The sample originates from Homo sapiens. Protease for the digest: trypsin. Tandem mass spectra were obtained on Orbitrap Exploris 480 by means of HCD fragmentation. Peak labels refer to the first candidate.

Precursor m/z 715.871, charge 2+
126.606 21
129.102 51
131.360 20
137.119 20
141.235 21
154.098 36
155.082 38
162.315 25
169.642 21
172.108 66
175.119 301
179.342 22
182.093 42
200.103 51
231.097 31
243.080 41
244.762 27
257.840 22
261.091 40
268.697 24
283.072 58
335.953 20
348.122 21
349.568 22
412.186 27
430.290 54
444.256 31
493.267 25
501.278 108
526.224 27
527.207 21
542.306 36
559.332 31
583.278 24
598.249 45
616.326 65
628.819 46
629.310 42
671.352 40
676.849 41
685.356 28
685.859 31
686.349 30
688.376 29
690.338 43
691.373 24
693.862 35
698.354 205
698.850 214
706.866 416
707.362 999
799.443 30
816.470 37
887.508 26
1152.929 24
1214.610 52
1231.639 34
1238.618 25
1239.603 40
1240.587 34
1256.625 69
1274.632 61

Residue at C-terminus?
R, arginine.

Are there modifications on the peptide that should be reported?
No modification to report.

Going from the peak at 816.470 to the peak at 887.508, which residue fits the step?
The two peaks differ by 71.038; this matches alanine (A), residue mass 71.037.

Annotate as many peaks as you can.
175.119 (y1) | 430.290 (y3) | 559.332 (y4) | 688.376 (y5) | 816.470 (y6) | 887.508 (y7) | 444.256 (y7++) | 501.278 (y8++) | 1231.639 (y10) | 616.326 (y10++) | 200.103 (b2) | 1256.625 (b11) | 628.819 (b11++) | 542.306 (y4-NH3) | 671.352 (y5-NH3) | 799.443 (y6-NH3) | 1214.610 (y10-NH3) | 182.093 (b2-H2O) | 412.186 (b4-H2O) | 526.224 (b5-H2O) | 527.207 (b5-NH3) | 598.249 (b6-NH3) | 1238.618 (b11-H2O) | 1239.603 (b11-NH3) | 172.108 (a2) | 706.866 (prec-H2O++) | 707.362 (prec-NH3++) | 231.097 (internal TE)

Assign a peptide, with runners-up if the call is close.
QATENAKEEVRR, probability 99%